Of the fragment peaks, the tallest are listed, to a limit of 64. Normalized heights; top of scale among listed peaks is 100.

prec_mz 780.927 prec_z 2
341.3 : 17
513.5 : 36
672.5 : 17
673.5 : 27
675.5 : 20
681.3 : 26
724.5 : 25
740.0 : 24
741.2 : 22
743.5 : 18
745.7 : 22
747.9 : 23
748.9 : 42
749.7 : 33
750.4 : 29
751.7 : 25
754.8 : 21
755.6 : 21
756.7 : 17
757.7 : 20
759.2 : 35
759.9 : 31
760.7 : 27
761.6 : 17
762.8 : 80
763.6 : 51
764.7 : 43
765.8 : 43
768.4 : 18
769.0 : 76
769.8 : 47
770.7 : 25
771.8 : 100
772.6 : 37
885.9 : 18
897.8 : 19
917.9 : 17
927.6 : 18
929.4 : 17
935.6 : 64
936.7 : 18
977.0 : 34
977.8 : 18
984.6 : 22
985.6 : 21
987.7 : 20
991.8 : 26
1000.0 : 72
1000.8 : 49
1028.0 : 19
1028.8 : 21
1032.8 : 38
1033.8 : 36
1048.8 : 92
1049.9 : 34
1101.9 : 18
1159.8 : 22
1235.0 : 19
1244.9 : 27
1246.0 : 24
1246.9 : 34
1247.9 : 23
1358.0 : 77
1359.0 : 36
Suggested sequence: AALASVIM(+15.99)GM(+15.99)APVLGK (fairly high, 95%)
Modified residues: oxidation on M8 and oxidation on M10 | Chemical formula: C68H121N17O20S2 | Bond coverage: 5 of 15 | Residues the ladder does not order: A1-A4, S5-V6, M8-V13, G15-K16
Assigned peaks:
341.3 : 17 (n/a)
513.5 : 36 (y(5) or b(6))
672.5 : 17 (n/a)
673.5 : 27 (n/a)
675.5 : 20 (n/a)
681.3 : 26 (n/a)
724.5 : 25 (n/a)
740.0 : 24 (n/a)
741.2 : 22 (n/a)
743.5 : 18 (n/a)
745.7 : 22 (y(15)++ or a(8))
747.9 : 23 (n/a)
748.9 : 42 (n/a)
749.7 : 33 (n/a)
750.4 : 29 (n/a)
751.7 : 25 (n/a)
754.8 : 21 (n/a)
755.6 : 21 (b(8)-H2O)
756.7 : 17 (n/a)
757.7 : 20 (n/a)
759.2 : 35 (n/a)
759.9 : 31 (n/a)
760.7 : 27 (n/a)
761.6 : 17 (n/a)
762.8 : 80 (n/a)
763.6 : 51 (n/a)
764.7 : 43 (n/a)
765.8 : 43 (n/a)
768.4 : 18 (n/a)
769.0 : 76 (n/a)
769.8 : 47 (n/a)
770.7 : 25 (n/a)
771.8 : 100 (p-H2O++)
772.6 : 37 (n/a)
885.9 : 18 (n/a)
897.8 : 19 (n/a)
917.9 : 17 (n/a)
927.6 : 18 (n/a)
929.4 : 17 (n/a)
935.6 : 64 (y(9))
936.7 : 18 (y(9) M+1)
977.0 : 34 (n/a)
977.8 : 18 (n/a)
984.6 : 22 (n/a)
985.6 : 21 (n/a)
987.7 : 20 (n/a)
991.8 : 26 (n/a)
1000.0 : 72 (n/a)
1000.8 : 49 (n/a)
1028.0 : 19 (n/a)
1028.8 : 21 (n/a)
1032.8 : 38 (n/a)
1033.8 : 36 (n/a)
1048.8 : 92 (y(10))
1049.9 : 34 (y(10) M+1)
1101.9 : 18 (n/a)
1159.8 : 22 (n/a)
1235.0 : 19 (y(12))
1244.9 : 27 (b(13))
1246.0 : 24 (b(13) M+1)
1246.9 : 34 (n/a)
1247.9 : 23 (n/a)
1358.0 : 77 (b(14))
1359.0 : 36 (b(14) M+1)

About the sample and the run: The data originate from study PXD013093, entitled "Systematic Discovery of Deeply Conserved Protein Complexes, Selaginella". Organism(s): Selaginella moellendorffii. Experimental condition: run type: fraction series; material: green tissue; extract: native protein extract, size exclusion chromatography; fraction: SEC fraction 20. Proteins were subjected to digestion with trypsin. The instrument in this experiment was Orbitrap Fusion Lumos. MS2 resolution: low (0.5 m/z tolerance).